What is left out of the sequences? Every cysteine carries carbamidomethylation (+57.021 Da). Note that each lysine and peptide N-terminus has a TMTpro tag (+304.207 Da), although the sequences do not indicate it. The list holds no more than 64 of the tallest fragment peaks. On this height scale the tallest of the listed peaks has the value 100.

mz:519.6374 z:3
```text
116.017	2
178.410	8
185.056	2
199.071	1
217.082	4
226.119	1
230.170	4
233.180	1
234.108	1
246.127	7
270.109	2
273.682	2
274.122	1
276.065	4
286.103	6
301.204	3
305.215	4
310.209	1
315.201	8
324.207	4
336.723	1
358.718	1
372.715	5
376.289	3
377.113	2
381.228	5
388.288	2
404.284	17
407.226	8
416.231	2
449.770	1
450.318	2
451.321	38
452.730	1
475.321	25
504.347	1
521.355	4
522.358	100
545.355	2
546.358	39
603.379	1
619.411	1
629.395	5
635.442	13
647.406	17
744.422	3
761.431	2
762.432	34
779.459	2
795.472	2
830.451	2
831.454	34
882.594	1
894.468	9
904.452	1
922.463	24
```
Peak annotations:
451.321,y1
522.358,y2
635.442,y3
795.472,y4
404.284,b1
475.321,b2
546.358,b3
647.406,b4
762.432,b5
922.463,b6
504.347,y2-H2O
629.395,b4-H2O
744.422,b5-H2O
904.452,b6-H2O
376.289,a1
619.411,a4
894.468,a6
199.071,internal TD-H2O
217.082,internal TD
246.127,internal CI-CO
274.122,internal CI
276.065,internal DC
377.113,internal TDC
305.215,tag ion
Suggested sequence: VAATDCIAK
Estimated probability: 0.99
Molecular formula: C55[13C]14H119N13[15N]4O20S | Share of listed intensity explained: 75% | Cleavages seen: 8 of 8 | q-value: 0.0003 | Organism: Bos taurus | Observed mass: 1555.890 Da

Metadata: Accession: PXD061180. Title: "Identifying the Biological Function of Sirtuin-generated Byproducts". Sample species: Homo sapiens. Protease used: trypsin. Tandem mass spectra were obtained on Orbitrap Fusion Lumos by means of HCD fragmentation.